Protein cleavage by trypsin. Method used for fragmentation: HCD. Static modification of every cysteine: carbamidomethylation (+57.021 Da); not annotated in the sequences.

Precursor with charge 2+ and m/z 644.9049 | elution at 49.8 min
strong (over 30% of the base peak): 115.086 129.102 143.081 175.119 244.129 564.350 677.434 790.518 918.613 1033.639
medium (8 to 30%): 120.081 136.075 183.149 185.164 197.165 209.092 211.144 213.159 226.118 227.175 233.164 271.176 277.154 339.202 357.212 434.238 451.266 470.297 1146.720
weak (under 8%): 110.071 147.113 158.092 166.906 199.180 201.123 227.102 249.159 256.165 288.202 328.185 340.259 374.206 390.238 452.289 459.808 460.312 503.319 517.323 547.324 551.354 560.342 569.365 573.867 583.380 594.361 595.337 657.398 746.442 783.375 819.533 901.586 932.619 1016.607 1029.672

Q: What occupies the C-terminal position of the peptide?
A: Residue: arginine (R).

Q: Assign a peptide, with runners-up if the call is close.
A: (carb)-VLDKLLLYLR [high, 99%]

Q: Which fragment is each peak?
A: 790.518 (y6), 677.434 (y5), 115.086 (a1), 1033.639 (y8), 143.081 (b1), 918.613 (y7), 175.119 (y1), 564.350 (y4), 244.129 (int. DK), 451.266 (y3), 1146.720 (y9), 227.175 (int. LL), 357.212 (int. LDK), 136.075 (imm. Y), 271.176 (y2-NH3), 470.297 (int. LDKL), 277.154 (int. LY), 434.238 (y3-NH3), 288.202 (y2), 390.238 (int. LLY), 249.159 (int. LY-CO), 256.165 (b2), 199.180 (int. LL-CO), 340.259 (int. LLL), 1016.607 (y8-NH3), 460.312 (y7++ isotope), 459.808 (y7++), 503.319 (int. LLLY), 158.092 (y1-NH3), 573.867 (y9++), 901.586 (y7-NH3), 517.323 (y8++), 547.324 (y4-NH3), 594.361 (b5-H2O)

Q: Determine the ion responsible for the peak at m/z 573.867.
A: That peak, m/z 573.867, is y9++: the last 9 residues (LDKLLLYLR), charge 2+.

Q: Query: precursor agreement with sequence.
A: The calculated m/z equals 644.9030; accordingly, the error equals +2.9 ppm.

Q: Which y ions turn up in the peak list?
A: y1, y2, y3, y4, y5, y6, y7, y8 and y9.

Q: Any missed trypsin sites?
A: Missed cleavage count: 1; located after K4.